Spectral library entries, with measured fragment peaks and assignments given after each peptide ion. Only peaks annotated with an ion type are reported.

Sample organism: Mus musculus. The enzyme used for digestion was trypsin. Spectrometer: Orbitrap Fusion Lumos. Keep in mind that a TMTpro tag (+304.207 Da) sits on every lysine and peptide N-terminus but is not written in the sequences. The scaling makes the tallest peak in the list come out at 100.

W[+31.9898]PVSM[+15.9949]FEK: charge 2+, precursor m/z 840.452
305.214 20 intact tag
451.319 37 y1
495.288 31 a1
523.283 100 b1
580.362 18 y2
620.336 9 b2
691.409 23 a3
719.404 25 b3
727.431 23 y3
778.441 5 a4
806.436 13 b4
810.467 19 y4-64
889.473 9 b5-64
897.500 32 y5-64
961.497 10 y5
1036.542 6 b6-64
1093.620 48 y7-64
1157.616 12 y7
1165.583 10 b7-64
Confidence in the match: probable, 90%